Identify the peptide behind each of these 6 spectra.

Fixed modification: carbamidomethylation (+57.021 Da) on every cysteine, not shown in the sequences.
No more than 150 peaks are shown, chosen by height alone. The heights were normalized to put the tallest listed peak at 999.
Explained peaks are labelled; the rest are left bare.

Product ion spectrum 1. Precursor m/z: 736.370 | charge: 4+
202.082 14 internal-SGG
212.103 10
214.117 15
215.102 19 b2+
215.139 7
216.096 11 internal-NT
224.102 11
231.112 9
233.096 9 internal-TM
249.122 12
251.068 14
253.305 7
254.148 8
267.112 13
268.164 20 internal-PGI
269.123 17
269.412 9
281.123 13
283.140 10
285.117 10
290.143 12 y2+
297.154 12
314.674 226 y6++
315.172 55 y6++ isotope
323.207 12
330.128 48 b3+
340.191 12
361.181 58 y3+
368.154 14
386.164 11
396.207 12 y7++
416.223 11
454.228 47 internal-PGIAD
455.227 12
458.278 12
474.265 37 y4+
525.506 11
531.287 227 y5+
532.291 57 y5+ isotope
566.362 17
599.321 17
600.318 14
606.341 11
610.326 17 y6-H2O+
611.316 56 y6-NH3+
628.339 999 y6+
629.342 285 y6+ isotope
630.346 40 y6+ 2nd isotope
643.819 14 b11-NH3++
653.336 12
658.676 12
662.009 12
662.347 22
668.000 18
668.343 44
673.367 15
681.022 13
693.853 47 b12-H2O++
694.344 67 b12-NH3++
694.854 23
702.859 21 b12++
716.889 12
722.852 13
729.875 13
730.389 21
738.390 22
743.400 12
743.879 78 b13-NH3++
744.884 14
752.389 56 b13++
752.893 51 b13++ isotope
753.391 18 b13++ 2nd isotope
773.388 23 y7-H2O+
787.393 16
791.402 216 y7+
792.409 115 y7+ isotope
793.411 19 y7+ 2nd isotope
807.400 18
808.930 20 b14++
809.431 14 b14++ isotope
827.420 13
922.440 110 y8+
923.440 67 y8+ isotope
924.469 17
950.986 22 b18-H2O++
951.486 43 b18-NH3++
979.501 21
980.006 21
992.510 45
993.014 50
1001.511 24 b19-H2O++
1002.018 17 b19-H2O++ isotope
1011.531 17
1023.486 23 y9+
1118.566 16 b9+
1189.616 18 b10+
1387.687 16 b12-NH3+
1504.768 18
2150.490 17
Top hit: DVDIRKDLYANTVLSGGTTMYPGIADR selected as M+1
ID confidence: 90%
Could also be: n/a

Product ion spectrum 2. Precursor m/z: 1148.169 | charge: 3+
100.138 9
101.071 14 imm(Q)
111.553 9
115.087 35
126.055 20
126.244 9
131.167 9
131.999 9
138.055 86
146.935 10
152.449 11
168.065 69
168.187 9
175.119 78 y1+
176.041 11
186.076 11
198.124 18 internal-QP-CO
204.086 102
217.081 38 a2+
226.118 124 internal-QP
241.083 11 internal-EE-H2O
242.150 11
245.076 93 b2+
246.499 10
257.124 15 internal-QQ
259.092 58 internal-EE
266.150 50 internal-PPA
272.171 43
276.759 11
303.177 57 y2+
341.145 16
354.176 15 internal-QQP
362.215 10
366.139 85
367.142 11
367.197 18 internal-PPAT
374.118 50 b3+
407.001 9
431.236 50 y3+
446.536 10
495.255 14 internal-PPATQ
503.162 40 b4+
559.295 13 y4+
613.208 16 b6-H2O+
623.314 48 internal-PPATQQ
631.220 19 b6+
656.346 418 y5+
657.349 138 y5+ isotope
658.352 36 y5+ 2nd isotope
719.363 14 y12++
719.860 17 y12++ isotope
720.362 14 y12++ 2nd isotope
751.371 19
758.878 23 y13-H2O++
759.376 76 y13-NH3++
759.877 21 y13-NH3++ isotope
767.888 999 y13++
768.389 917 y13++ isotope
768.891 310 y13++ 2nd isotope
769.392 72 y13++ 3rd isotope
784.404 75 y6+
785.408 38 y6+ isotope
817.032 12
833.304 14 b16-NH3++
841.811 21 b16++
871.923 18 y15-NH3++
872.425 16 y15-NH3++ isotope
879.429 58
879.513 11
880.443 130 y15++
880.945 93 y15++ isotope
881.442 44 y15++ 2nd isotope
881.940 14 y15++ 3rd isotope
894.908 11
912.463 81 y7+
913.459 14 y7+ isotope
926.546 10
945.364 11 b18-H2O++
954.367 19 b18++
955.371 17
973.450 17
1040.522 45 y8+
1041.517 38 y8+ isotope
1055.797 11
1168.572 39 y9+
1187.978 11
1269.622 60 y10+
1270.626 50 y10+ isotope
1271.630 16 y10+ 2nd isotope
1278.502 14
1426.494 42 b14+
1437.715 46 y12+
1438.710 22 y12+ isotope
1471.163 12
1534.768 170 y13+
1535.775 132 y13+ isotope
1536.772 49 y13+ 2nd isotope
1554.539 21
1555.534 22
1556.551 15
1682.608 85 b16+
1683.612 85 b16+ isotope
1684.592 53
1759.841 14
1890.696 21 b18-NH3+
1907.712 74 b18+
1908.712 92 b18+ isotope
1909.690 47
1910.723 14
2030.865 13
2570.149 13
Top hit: DEEEGAGDENGHGEQQPQPPATQQQQPQQQR selected as M+1
ID confidence: 90%
Could also be: n/a

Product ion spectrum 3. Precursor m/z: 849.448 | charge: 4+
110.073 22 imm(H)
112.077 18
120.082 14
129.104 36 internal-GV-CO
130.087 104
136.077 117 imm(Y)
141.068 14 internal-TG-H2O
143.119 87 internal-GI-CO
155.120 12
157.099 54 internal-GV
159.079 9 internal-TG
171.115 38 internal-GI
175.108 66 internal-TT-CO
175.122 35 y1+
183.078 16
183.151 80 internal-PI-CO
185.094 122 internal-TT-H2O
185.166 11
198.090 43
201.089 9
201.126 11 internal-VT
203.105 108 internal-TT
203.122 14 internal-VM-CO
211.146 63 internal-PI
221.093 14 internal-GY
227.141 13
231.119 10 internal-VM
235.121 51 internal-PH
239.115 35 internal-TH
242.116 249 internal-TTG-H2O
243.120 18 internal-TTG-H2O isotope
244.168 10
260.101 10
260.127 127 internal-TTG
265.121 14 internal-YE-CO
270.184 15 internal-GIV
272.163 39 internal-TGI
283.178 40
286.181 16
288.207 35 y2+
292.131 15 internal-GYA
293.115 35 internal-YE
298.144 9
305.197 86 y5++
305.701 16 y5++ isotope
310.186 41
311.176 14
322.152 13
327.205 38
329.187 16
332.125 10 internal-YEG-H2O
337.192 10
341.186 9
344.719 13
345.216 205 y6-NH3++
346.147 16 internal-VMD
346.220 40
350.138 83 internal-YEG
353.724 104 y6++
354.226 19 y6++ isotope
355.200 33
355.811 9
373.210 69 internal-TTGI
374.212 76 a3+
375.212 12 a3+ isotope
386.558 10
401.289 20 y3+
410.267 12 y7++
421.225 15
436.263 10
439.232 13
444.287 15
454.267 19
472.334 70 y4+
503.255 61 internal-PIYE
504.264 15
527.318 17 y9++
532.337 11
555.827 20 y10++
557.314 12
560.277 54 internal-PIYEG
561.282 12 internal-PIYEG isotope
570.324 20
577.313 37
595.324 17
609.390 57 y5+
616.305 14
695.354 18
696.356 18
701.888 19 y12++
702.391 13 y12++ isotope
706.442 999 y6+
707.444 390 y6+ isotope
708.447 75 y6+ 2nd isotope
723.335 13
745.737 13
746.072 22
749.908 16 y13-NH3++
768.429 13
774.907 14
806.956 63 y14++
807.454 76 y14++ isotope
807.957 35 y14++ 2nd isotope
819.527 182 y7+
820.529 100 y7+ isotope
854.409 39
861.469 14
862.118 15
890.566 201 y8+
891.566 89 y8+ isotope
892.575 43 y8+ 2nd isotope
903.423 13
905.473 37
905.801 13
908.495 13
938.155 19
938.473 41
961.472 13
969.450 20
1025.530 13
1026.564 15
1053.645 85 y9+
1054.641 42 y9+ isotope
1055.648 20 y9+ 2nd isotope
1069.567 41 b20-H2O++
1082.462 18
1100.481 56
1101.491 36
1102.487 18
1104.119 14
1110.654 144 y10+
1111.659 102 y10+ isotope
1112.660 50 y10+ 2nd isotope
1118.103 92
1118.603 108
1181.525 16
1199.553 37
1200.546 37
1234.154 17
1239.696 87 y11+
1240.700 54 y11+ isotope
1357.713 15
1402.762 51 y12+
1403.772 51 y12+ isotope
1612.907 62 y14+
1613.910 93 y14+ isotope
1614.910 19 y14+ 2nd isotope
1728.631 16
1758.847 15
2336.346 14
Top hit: [+43.0058]-RTTGIVMDSGDGVTHIVPIYEGYALPHAILR
ID confidence: 90%
Could also be: n/a

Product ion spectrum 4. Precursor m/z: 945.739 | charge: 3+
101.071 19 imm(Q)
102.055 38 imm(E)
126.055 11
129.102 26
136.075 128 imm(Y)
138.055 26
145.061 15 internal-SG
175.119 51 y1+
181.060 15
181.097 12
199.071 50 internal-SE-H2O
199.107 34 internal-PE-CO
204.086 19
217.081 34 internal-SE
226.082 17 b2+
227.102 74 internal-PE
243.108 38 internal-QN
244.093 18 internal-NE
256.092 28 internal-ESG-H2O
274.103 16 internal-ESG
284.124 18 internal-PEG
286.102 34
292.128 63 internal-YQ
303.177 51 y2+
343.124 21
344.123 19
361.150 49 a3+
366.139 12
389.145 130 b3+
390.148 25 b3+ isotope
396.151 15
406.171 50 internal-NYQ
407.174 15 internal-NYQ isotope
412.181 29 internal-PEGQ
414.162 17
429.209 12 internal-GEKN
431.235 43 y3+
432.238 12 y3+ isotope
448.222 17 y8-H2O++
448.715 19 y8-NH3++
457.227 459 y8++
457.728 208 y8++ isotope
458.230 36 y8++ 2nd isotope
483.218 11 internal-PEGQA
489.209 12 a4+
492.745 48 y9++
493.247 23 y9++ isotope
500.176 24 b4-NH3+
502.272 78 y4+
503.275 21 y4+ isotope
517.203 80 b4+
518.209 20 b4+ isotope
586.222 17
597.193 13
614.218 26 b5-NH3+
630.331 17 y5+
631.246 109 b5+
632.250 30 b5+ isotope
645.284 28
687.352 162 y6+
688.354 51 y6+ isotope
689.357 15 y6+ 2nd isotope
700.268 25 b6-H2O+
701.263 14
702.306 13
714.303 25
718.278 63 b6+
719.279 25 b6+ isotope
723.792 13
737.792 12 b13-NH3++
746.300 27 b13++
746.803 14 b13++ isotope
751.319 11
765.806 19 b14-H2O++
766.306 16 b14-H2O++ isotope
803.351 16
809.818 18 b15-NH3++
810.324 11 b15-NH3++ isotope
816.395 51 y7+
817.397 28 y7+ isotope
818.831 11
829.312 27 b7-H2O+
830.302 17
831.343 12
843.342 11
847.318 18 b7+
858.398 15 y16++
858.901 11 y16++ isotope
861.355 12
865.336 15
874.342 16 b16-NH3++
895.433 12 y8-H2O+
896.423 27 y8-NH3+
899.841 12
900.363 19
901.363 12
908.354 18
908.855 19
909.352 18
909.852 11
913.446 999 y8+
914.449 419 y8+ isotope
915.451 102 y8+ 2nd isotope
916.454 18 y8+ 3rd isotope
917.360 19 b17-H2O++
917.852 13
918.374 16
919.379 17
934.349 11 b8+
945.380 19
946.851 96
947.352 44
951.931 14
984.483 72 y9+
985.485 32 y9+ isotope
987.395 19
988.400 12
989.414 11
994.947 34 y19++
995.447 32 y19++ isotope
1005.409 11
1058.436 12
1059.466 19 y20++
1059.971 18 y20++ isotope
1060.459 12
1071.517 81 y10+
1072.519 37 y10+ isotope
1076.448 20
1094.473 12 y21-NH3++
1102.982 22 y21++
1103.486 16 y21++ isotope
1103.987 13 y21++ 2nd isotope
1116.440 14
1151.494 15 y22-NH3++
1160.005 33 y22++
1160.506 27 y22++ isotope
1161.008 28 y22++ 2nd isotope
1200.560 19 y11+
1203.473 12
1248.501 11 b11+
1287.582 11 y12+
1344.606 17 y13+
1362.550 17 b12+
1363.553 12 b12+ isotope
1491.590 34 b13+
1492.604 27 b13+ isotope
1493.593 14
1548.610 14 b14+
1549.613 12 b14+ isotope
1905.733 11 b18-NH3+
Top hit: [-17.0265]-QNYQNSESGEKNEGSESAPEGQAQQR
ID confidence: 99%
Could also be: n/a

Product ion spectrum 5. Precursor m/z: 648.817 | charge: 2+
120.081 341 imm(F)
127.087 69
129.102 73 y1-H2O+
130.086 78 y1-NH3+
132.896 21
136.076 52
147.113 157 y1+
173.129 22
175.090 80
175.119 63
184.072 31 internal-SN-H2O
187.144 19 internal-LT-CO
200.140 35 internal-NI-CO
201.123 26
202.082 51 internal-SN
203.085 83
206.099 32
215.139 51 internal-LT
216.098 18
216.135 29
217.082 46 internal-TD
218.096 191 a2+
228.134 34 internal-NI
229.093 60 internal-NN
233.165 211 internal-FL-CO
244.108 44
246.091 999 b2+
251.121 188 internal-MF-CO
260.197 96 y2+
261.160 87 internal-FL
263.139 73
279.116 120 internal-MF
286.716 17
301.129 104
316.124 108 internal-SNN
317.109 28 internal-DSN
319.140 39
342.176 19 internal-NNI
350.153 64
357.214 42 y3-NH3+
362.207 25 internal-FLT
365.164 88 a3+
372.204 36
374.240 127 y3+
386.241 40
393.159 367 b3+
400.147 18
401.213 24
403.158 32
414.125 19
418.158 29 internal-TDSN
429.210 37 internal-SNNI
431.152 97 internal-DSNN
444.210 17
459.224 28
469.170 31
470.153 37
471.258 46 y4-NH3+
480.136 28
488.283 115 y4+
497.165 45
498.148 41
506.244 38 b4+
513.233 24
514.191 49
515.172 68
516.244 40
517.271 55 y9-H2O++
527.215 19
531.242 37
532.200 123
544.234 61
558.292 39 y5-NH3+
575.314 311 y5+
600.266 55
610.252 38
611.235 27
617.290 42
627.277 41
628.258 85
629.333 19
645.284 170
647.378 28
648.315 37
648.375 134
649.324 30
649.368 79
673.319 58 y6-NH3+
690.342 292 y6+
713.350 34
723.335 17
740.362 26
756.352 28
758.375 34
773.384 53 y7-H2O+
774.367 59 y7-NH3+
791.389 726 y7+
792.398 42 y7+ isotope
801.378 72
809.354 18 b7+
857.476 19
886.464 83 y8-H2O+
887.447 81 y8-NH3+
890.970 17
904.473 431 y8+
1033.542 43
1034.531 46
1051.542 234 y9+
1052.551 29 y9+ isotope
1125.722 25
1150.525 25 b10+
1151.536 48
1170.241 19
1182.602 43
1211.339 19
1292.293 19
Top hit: [+43.0058]-AMFLTDSNNIK
ID confidence: 99%
Could also be: n/a

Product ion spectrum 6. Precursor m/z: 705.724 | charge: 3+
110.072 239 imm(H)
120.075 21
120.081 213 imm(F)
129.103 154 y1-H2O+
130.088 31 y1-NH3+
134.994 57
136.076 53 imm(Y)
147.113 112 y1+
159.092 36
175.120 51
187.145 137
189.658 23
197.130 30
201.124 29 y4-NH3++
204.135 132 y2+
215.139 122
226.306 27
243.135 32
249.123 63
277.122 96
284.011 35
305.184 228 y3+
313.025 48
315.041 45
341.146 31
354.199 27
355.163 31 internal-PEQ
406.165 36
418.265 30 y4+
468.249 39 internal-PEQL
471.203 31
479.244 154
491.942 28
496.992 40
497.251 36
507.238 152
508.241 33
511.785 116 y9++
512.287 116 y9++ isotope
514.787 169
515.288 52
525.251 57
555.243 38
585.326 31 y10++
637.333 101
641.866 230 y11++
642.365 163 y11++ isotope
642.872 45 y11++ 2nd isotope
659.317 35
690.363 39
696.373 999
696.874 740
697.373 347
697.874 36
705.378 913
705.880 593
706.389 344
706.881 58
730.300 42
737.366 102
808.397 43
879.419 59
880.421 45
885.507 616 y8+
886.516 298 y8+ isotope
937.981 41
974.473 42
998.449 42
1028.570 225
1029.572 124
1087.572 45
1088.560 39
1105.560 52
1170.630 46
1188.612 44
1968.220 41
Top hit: RAGTYRQLFHPEQLITGK
ID confidence: 90%
Could also be: n/a

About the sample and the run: Species sampled: Homo sapiens. The spectra were recorded with HCD fragmentation.